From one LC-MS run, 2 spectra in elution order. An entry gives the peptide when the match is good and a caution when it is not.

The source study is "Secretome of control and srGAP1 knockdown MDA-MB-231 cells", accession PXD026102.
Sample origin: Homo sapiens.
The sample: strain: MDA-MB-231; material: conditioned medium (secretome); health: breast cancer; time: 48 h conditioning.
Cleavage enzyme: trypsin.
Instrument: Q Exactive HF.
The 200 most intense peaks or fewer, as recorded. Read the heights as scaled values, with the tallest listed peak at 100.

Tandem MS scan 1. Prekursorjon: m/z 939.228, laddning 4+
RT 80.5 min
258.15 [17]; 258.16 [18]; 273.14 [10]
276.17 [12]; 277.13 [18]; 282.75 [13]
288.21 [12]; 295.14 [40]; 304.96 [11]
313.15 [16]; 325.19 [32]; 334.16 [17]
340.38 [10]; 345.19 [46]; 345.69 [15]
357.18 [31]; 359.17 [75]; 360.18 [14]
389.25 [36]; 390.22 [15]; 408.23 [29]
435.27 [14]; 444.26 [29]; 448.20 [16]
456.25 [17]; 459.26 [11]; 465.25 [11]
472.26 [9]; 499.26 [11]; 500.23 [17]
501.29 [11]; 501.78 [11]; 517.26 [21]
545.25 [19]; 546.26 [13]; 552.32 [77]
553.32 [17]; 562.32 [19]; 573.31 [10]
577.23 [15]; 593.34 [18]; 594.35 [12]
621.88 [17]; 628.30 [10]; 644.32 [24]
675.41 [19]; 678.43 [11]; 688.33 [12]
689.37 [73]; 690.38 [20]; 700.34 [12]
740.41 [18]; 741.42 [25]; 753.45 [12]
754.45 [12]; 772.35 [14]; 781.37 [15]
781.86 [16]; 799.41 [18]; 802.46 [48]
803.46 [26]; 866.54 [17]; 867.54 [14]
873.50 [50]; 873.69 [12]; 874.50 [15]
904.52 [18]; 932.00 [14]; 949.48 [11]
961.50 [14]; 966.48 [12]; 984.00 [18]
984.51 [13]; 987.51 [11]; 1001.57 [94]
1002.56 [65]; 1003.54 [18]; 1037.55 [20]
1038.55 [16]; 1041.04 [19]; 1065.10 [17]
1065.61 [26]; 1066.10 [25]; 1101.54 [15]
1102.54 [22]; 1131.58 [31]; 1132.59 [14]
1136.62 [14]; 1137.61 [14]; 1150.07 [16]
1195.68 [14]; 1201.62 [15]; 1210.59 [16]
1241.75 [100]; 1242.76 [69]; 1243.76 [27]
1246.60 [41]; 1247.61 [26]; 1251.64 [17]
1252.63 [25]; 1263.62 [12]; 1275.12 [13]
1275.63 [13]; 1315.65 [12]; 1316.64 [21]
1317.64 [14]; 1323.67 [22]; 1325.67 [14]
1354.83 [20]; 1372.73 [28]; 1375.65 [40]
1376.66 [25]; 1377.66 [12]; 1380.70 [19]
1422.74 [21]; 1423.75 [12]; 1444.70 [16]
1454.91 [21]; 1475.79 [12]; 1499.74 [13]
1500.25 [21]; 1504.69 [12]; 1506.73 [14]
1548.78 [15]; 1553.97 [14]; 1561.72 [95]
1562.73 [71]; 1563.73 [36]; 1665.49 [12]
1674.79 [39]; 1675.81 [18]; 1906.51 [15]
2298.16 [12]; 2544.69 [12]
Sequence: IPNFWVTTFVNHPQVS[+27.9949]ALLGEEDEEALHYLTR
Confidence: moderate
Other contenders: IPNFWVT[+27.9949]TFVNHPQVSALLGEEDEEALHYLTR (very low); IPNFWVTT[+27.9949]FVNHPQVSALLGEEDEEALHYLTR (very low)
Measured neutral mass: 3752.883 Da
Ions assigned for the first candidate: y2-H2O (258.16); y2 (276.17); b3 (325.19); y5(2+) (345.19); y5(2+) isotope (345.69); internal-PNF (359.17); internal-PNF isotope (360.18); y3 (389.25); a4 (444.26); internal-NFW (448.20); b4 (472.26); y8(2+) (501.78); internal-PNFW (545.25); internal-PNFW isotope (546.26); y4 (552.32); y4 isotope (553.32); internal-PNFWV (644.32); y11(2+) (688.33); y5 (689.37); y5 isotope (690.38); y13-H2O(2+) (772.35); y13(2+) (781.37); y13(2+) isotope (781.86); y6 (802.46); y6 isotope (803.46); y7 (873.50); y7 isotope (874.50); b17(2+) (984.00); b17(2+) isotope (984.51); y8 (1002.56); y9 (1131.58); y9 isotope (1132.59); y10 (1246.60); y10 isotope (1247.61); y22(2+) (1275.12); y22(2+) isotope (1275.63); y23-H2O(2+) (1315.65); y11 (1375.65); y11 isotope (1376.66); y11 2nd isotope (1377.66); y12 (1504.69); y27(2+) (1548.78); y13 (1561.72); y13 isotope (1562.73); y13 2nd isotope (1563.73); y14 (1674.79); y20 (2298.16)

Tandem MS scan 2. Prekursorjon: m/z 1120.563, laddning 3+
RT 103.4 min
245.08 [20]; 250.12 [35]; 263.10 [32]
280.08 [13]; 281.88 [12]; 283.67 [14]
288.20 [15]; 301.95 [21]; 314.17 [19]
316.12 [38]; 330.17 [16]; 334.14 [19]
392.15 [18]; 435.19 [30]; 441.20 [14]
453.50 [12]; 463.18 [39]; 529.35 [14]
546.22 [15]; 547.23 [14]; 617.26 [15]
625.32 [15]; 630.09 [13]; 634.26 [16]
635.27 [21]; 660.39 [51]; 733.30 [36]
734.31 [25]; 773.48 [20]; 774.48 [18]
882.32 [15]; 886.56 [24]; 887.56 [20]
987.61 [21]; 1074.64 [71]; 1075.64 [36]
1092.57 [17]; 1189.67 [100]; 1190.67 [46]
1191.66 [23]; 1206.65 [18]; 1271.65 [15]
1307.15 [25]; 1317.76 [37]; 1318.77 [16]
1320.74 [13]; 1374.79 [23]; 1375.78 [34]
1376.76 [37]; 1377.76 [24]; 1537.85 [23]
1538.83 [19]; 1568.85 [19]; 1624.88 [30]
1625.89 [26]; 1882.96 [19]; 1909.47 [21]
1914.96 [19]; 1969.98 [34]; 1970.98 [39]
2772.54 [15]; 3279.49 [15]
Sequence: TAFDEAIAELDTLSEESYK[+57.0215]DSTLIMQLLR
Confidence: moderate
Measured neutral mass: 3358.667 Da
Ions assigned: internal-DE (245.08); internal-FD (263.10); y2 (288.20); internal-EAI (314.17); internal-DEA (316.12); internal-LDT (330.17); internal-AFD (334.14); internal-FDE (392.15); b4 (435.19); internal-AFDE (463.18); y4 (529.35); b5-H2O (546.22); b6-H2O (617.26); b6 (635.27); y5 (660.39); y6 (773.48); y6 isotope (774.48); y7 (886.56); y7 isotope (887.56); y8 (987.61); y9 (1074.64); y9 isotope (1075.64); y18(2+) (1092.57); y10 (1189.67); y10 isotope (1190.67); y10 2nd isotope (1191.66); y11 (1374.79); y12 (1537.85); y13 (1624.88); y13 isotope (1625.89); y15 (1882.96); y16 (1969.98); y16 isotope (1970.98)